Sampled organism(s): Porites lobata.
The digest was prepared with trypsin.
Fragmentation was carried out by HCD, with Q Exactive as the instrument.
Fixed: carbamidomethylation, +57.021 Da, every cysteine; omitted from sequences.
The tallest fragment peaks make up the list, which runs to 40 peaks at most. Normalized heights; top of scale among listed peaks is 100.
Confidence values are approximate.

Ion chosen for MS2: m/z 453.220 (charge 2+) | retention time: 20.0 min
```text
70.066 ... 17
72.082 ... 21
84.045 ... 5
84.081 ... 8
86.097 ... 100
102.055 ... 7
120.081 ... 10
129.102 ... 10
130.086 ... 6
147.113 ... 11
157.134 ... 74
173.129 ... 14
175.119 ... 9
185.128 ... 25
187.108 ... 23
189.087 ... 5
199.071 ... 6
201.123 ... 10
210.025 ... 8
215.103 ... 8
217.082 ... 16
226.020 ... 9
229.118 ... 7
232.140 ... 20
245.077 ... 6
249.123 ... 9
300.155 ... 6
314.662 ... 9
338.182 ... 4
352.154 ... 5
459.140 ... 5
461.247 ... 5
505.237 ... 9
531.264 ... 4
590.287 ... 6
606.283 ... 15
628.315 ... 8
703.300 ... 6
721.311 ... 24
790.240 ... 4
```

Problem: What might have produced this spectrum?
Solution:
1. ALDTSADGR [0.99]

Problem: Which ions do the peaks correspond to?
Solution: 86.10 -> imm(L/I) | 157.13 -> a(2) | 185.13 -> b(2) | 721.31 -> y(7) | 232.14 -> y(2) | 217.08 -> internal-DT | 606.28 -> y(6) | 201.12 -> internal-LD-CO | 175.12 -> y(1) | 505.24 -> y(5) | 229.12 -> internal-LD | 199.07 -> internal-DT-H2O | 703.30 -> y(7)-H2O | 300.16 -> b(3) | 189.09 -> internal-TS | 352.15 -> y(7)-H2O 2+

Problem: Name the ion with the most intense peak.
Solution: It is imm(L/I) at m/z 86.097: the immonium ion of leucine or isoleucine.

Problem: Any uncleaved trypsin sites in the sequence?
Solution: No site was missed.

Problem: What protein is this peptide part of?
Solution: Glucosidase 2 subunit beta (PLOB_00034716, A0ABN8P2F2), residues 233 to 241.

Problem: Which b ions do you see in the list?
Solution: b2 and b3.